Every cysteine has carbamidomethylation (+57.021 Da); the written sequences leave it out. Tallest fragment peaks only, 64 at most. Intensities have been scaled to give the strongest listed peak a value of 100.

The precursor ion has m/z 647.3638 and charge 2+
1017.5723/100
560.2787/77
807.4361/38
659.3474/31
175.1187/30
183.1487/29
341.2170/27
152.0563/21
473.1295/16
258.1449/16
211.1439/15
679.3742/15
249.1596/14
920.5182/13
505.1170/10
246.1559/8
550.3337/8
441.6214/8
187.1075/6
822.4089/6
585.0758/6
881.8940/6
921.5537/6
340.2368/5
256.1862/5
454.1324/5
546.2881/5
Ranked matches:
1) LYPLQEVYIR [99%]
Mods: none
Formula: C62H96N14O16
Mass error: +0.1 ppm
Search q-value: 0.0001
Protein match: Small ribosomal subunit protein eS1 (rps-3A, P48154)
Location: 202-211
Taxon: Caenorhabditis elegans
Peak labels:
1017.5723/100 = y8
560.2787/77 = unknown
807.4361/38 = y6
659.3474/31 = unknown
175.1187/30 = y1
183.1487/29 = PL-CO internal
341.2170/27 = unknown
152.0563/21 = unknown
473.1295/16 = unknown
258.1449/16 = unknown
211.1439/15 = PL internal
679.3742/15 = y5
249.1596/14 = a2
920.5182/13 = y7
505.1170/10 = unknown
246.1559/8 = unknown
550.3337/8 = y4
441.6214/8 = unknown
187.1075/6 = unknown
822.4089/6 = unknown
585.0758/6 = unknown
881.8940/6 = unknown
921.5537/6 = unknown
340.2368/5 = unknown
256.1862/5 = unknown
454.1324/5 = unknown
546.2881/5 = unknown

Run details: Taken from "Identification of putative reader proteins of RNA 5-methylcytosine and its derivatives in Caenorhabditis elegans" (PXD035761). Species sampled: Caenorhabditis elegans. Conditions of this sample: material: whole worm lysate, RNA bait pulldown; time: gravid adult; medium: NGM plates with E. coli HB101. Digestion enzyme: trypsin. Instrument used: Q Exactive. Processing: isotope clusters collapsed and converted to charge 1; other peaks left as measured.